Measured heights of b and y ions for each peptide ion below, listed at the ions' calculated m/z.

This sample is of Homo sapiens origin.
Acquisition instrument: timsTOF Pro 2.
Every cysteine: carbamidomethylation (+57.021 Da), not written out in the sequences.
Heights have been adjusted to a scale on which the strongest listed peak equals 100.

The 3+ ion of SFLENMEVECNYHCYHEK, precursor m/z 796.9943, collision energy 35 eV
ion at 207.111, 39 y3^2
ion at 235.108, 24 b2
ion at 348.192, 32 b3
ion at 413.214, 28 y3
ion at 437.187, 28 y6^2
ion at 477.234, 22 b4
ion at 518.719, 39 y7^2
ion at 575.740, 30 y8^2
ion at 576.278, 27 y4
ion at 591.277, 18 b5
ion at 655.756, 18 y9^2
ion at 720.277, 52 y10^2
ion at 722.318, 2 b6
ion at 736.308, 48 y5
ion at 769.811, 44 y11^2
ion at 834.333, 88 y12^2
ion at 851.360, 10 b7
ion at 873.367, 11 y6
ion at 899.853, 45 y13^2
ion at 950.429, 15 b8
ion at 956.874, 100 y14^2
ion at 1021.396, 68 y15^2
ion at 1036.431, 13 y7
ion at 1057.414, 15 b16^2
ion at 1077.938, 59 y16^2
ion at 1079.471, 20 b9
ion at 1121.935, 18 b17^2
ion at 1150.474, 9 y8
ion at 1151.472, 29 y17^2
ion at 1353.545, 13 b11
ion at 1439.547, 10 y10
ion at 1667.658, 11 y12

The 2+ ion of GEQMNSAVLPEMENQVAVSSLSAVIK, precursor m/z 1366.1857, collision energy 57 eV
ion at 517.334, 100 y5
ion at 804.483, 86 y8
ion at 817.351, 35 b8
ion at 930.435, 26 b9
ion at 1073.656, 65 y11
ion at 1201.715, 49 y12

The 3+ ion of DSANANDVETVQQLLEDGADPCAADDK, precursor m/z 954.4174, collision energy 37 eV
ion at 377.167, 66 y3
ion at 388.146, 43 b4
ion at 388.666, 58 y7^2
ion at 448.204, 6 y4
ion at 459.183, 84 b5
ion at 519.241, 74 y5
ion at 573.226, 57 b6
ion at 688.253, 83 b7
ion at 745.327, 49 y14^2
ion at 776.324, 52 y7
ion at 787.322, 31 b8
ion at 873.386, 100 y16^2
ion at 891.351, 32 y8
ion at 916.364, 60 b9
ion at 962.388, 62 y9
ion at 973.444, 42 y18^2
ion at 1019.410, 35 y10
ion at 1037.965, 67 y19^2
ion at 1087.500, 38 y20^2
ion at 1116.480, 24 b11
ion at 1134.437, 28 y11
ion at 1263.479, 28 y12
ion at 1372.598, 38 b13
ion at 1376.563, 43 y13
ion at 1489.647, 45 y14

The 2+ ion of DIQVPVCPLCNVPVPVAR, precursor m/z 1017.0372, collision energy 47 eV
ion at 357.177, 92 b3
ion at 442.277, 96 y4
ion at 456.245, 100 b4
ion at 553.298, 92 b5
ion at 638.398, 75 y6
ion at 851.510, 55 y8
ion at 1011.540, 69 y9
ion at 1221.677, 34 y11
ion at 1381.708, 54 y12
ion at 1577.829, 56 y14

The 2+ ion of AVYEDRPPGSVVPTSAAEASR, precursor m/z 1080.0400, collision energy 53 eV
ion at 462.231, 93 y4
ion at 734.347, 53 b6
ion at 792.385, 67 y8
ion at 889.437, 100 y9
ion at 1231.628, 38 y13
ion at 1270.643, 39 b12
ion at 1328.680, 38 y14
ion at 1425.733, 33 y15

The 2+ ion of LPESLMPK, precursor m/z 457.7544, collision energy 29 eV
ion at 375.206, 69 y3
ion at 427.219, 100 b4
ion at 488.290, 32 y4
ion at 575.322, 85 y5
ion at 704.365, 66 y6
ion at 801.417, 69 y7

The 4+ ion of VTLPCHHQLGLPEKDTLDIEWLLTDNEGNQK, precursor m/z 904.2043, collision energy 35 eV
ion at 389.214, 49 y3
ion at 446.236, 39 y4
ion at 509.744, 36 y9^2
ion at 566.286, 65 y10^2
ion at 628.832, 48 b11^2
ion at 659.325, 72 y11^2
ion at 689.321, 34 y6
ion at 804.348, 26 y7
ion at 845.409, 38 b7
ion at 905.396, 76 y8
ion at 1018.480, 57 y9
ion at 1028.020, 7 b18^2
ion at 1084.562, 52 b19^2
ion at 1131.564, 16 y10
ion at 1149.083, 100 b20^2
ion at 1256.657, 71 b11
ion at 1298.665, 12 b22^2
ion at 1317.643, 17 y11